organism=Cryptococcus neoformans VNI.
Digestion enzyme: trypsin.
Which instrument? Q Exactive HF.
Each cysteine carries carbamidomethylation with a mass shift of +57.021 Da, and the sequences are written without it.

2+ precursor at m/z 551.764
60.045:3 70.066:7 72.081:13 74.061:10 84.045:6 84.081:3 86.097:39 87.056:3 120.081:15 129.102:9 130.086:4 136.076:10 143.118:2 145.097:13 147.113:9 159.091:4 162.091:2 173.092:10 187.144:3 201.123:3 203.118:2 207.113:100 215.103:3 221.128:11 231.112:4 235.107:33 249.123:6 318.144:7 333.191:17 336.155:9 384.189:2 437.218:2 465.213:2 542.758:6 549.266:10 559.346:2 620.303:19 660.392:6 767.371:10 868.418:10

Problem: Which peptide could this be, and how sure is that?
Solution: SFTFASEWK
Chance of being right: 99%

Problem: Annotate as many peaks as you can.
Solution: 147.113: y1 +K; 333.191: y2 +W; 549.266: y4 +SE; 620.303: y5 +A; 767.371: y6 +F; 384.189: y6^2; 868.418: y7 +T; 235.107: b2 +SF; 336.155: b3 +T; 129.102: y1-H2O; 130.086: y1-NH3; 318.144: b3-H2O; 465.213: b4-H2O; 60.045: a1; 207.113: a2; 542.758: prec-H2O^2; 221.128: FT-CO internal; 231.112: FT-H2O internal; 249.123: FT internal; 74.061: T immonium; 84.045: E-H2O immonium; 84.081: K-NH3 immonium; 120.081: F immonium; 159.091: W immonium

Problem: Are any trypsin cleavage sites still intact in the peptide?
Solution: No missed cleavages.

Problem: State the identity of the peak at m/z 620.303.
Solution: m/z 620.303 is labelled y5, which refers to the last 5 residues (ASEWK), charge 1+.

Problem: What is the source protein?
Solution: Elongation factor 1-gamma (CNAG_00417, J9VLI9), residues 33 to 41.